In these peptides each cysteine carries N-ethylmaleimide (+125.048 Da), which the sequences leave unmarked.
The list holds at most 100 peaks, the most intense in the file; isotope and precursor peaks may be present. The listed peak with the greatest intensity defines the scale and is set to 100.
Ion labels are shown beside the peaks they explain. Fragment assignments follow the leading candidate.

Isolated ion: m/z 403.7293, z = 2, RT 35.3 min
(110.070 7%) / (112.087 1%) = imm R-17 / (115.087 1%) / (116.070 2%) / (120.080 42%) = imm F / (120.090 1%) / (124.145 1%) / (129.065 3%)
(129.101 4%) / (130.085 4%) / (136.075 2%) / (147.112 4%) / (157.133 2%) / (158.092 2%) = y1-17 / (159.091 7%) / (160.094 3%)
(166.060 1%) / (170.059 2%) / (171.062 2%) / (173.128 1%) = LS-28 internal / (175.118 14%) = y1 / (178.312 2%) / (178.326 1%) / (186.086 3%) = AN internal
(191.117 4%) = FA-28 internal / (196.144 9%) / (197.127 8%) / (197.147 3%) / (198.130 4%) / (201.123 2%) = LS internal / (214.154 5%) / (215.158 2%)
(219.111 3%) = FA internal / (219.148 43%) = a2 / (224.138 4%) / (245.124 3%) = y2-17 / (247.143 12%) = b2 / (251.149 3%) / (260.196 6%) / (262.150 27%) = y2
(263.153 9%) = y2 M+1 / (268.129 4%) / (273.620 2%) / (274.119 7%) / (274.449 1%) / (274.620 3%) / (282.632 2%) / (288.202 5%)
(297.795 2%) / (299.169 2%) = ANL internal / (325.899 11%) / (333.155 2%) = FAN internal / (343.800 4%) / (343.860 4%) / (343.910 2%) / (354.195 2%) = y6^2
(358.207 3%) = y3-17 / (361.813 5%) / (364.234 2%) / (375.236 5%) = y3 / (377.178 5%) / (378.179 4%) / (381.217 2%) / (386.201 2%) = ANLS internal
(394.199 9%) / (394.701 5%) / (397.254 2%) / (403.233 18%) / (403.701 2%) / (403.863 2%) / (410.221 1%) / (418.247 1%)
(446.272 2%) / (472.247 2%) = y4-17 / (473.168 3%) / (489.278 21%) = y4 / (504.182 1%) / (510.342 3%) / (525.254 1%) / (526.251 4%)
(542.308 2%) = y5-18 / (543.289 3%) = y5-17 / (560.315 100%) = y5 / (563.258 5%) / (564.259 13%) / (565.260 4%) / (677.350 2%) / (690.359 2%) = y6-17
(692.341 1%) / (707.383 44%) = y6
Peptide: VFANLSR
Reliability: 99%
Elemental formula: C36H59N11O10 | Monoisotopic mass: 805.4446 Da | Mass error: -0.7 ppm | Intensity explained: 60% | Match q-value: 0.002 | Precursor neutral mass: 805.444 Da | Residues whose order the peaks leave open: none

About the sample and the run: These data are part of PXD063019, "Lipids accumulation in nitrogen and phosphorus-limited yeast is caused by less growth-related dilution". The study's record names Yarrowia lipolytica and Rhodotorula toruloides. The study tests whether lipid accumulation in nitrogen- or phosphorus-limited oleaginous yeasts comes from higher lipid biosynthetic flux or from less dilution by growth, using 13C-glucose tracing and quantitative proteomics in Rhodotorula toruloides and Yarrowia lipolytica. These runs are label-free, absolute-quantification proteomics of R. toruloides lysate spiked with the UPS2 standard and fractionated by reverse-phase HPLC. Experimental condition: strain: IFO0880; material: cells; method: label-free data-dependent acquisition, Orbitrap Fusion Lumos. Proteins were subjected to digestion with trypsin. Fragmentation by HCD.